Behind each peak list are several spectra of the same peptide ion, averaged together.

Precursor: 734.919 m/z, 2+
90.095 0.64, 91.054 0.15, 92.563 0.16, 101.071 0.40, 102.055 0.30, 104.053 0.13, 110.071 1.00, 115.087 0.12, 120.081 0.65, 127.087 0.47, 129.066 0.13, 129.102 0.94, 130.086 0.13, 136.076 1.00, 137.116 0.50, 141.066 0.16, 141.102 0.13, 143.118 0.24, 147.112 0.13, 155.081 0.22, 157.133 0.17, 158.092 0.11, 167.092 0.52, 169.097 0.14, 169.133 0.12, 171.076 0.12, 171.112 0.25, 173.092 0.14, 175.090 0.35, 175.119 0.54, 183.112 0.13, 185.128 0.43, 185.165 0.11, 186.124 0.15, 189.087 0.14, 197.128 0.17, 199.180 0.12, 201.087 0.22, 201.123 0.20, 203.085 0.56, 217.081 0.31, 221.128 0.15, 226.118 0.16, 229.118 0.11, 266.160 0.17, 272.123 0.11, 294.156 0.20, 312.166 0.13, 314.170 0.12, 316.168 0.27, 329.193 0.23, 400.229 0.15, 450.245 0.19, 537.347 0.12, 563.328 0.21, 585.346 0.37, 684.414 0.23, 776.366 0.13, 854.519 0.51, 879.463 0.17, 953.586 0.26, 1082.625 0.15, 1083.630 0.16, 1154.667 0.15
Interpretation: AMLAEVGLVGKAPGR, 0.99
Molecular formula: C64H113N19O18S
Theoretical neutral mass: 1467.8232 Da
Intensity explained: 28%
Protein's organism: Escherichia coli
Interpreted peaks:
203.09  b2
175.12  y1
854.52  y9
585.35  y6
175.09  a2
102.06  imm E
316.17  b3
953.59  y10
329.19  y3
684.41  y7
1083.63  y11 isotope
226.12  int APG
400.23  y4
1082.63  y11
312.17  y3-NH3
104.05  imm M
314.17  int LAE
158.09  y1-NH3

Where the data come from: The origin of the sample is Escherichia coli. Method used for fragmentation: HCD.